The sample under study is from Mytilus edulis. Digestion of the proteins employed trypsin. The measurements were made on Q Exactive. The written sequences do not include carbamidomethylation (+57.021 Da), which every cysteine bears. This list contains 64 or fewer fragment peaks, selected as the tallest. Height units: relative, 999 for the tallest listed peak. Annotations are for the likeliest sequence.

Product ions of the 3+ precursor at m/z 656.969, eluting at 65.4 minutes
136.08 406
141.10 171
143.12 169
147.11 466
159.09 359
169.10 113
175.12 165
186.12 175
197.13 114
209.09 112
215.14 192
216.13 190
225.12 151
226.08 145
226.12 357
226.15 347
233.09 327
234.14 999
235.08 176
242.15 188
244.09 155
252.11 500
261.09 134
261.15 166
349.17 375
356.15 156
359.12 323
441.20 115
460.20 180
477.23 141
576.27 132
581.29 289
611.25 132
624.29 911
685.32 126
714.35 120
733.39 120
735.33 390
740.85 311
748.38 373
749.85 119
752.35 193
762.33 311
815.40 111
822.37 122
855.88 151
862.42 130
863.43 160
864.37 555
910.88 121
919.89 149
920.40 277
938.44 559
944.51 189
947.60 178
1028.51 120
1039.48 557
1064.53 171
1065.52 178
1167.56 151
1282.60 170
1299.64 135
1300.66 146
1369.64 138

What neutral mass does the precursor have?
Result 1967.885 Da; calc: (m/z − 1.00728) × 3.

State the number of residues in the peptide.
16 residues.

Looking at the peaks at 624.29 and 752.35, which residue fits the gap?
The residue matching the gap of 128.06 is glutamine (Q), residue mass 128.06.

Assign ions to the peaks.
147.11 y1, 159.09 immonium W, 216.13 y2-H2O, 225.12 b2-NH3, 234.14 y2, 242.15 b2, 244.09 internal QD, 349.17 y3, 359.12 internal QDD, 460.20 y4-NH3, 477.23 y4, 624.29 y5, 685.32 y11++, 735.33 y6-NH3, 740.85 y12-NH3++, 752.35 y6, 864.37 y14++, 919.89 y15-NH3++, 920.40 y15-NH3++ M+1, 938.44 y7, 1039.48 y8, 1282.60 y10, 1369.64 y11

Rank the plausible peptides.
LQDDQSDKTWQFQDSK
Certainty: very strong, 99%

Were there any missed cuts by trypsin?
1 altogether: after K8.

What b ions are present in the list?
b2.